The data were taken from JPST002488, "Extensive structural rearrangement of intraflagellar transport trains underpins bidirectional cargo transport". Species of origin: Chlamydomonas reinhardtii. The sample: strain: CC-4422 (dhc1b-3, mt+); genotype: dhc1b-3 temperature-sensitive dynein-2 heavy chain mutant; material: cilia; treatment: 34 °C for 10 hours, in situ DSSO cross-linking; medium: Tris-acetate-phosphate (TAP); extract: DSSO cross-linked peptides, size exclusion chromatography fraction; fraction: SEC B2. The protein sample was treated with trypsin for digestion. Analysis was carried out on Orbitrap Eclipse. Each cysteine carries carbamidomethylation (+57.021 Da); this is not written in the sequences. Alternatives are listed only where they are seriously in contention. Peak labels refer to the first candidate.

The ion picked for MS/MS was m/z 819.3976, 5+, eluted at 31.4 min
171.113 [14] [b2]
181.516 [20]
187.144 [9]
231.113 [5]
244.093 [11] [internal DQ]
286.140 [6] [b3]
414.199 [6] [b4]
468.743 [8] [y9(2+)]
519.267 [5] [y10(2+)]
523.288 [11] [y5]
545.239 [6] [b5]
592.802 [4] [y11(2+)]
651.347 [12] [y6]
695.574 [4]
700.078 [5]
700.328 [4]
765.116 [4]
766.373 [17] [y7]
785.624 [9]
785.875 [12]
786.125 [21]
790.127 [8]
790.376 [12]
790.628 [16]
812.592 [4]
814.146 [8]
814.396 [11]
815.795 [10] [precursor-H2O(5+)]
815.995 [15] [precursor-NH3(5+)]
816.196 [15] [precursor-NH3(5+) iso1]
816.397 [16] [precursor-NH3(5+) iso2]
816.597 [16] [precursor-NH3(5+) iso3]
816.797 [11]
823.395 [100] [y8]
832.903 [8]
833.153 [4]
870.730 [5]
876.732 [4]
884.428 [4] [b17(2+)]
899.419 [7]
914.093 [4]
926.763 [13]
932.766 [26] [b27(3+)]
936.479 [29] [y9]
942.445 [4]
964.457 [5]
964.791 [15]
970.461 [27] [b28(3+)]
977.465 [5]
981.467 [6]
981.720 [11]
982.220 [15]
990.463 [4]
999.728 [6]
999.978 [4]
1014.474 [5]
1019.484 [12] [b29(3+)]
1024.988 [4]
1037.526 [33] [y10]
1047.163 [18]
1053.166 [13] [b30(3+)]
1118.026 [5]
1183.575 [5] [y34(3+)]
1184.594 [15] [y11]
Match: VADQMWSGSGDKLIAAHDCRPGSSPATLFTLGDQGGYVK (probable, 90%)
Modified residues: only the fixed ones; Precursor error: +1.1 ppm; Intensity explained: 58%; Protein: Uncharacterized protein (CHLRE_02g110050v5, A0A2K3E2Y2); Residues: 286-324; Protein's organism: Chlamydomonas reinhardtii; Measured neutral mass: 4091.952 Da